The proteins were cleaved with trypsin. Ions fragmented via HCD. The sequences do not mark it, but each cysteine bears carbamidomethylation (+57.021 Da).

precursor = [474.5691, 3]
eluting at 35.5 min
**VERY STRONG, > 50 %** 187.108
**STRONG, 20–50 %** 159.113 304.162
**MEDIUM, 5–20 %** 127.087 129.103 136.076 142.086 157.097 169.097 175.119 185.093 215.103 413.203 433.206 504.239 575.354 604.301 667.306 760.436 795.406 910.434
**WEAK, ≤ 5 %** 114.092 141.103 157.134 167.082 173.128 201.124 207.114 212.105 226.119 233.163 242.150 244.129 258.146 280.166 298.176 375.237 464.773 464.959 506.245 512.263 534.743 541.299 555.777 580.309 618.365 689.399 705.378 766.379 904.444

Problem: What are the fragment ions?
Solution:
mz,ion
136.076,imm Y
157.097,internal PS-CO
167.082,internal PS-H2O
173.128,internal SL-CO
175.119,y1
185.093,internal PS
187.108,a2
201.124,internal SL
215.103,b2
244.129,internal DK
280.166,internal PSL-H2O
298.176,internal PSL
304.162,y2
413.203,internal PSLD
433.206,y3
504.239,y4
541.299,internal PSLDK
555.777,y9^2
604.301,y10^2
667.306,y5
795.406,y6
910.434,y7

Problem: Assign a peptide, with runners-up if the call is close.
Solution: DVPSLDKYAEER
P(correct): 0.99

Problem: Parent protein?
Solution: General transcription factor IIH subunit 4 (GTF2H4, Q92759), residues 144 to 155.

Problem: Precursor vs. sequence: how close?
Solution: The calculated m/z is 474.5684, so the error is +1.4 ppm.